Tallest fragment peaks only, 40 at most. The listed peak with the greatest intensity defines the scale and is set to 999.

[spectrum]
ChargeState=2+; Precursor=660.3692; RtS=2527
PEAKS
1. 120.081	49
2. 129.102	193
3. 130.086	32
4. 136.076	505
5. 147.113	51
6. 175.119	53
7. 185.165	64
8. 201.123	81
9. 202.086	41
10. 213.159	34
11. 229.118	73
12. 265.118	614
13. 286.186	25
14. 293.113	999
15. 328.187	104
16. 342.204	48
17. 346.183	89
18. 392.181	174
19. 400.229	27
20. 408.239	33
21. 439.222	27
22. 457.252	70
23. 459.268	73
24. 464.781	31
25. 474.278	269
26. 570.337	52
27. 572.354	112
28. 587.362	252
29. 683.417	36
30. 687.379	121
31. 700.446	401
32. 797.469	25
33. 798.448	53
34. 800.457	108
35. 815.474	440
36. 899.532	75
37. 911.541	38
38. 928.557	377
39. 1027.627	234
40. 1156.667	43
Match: YEVLDLLGNRK [99%]
Formula: C59H98N16O18
Monoisotopic mass: 1318.7245 Da
Precursor mass error: -0.5 ppm
Bonds covered: 8 of 10
Neutral mass: 1318.724 Da
Order not shown by the fragments: G8-R10
Explained peaks: y(1) (147.113); y(4) (474.278); y(5) (587.362); y(6) (700.446); y(7) (815.474); y(7)++ (408.239); y(8) (928.557); y(8)++ (464.781); y(9) (1027.627); y(10) (1156.667); b(2) (293.113); b(3) (392.181); y(1)-H2O (129.102); y(1)-NH3 (130.086); y(2)-NH3 (286.186); y(3)-NH3 (400.229); y(4)-NH3 (457.252); y(5)-NH3 (570.337); y(6)-NH3 (683.417); y(7)-H2O (797.469); y(7)-NH3 (798.448); a(2) (265.118); int(VL-CO) (185.165); int(EV-CO) (201.123); int(VL) (213.159); int(EV) (229.118); int(VLD) (328.187); int(EVL) (342.204); Y immonium (136.076)

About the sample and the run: The sample: run type: standard. Fragmented by HCD. The peptides are synthetic standards.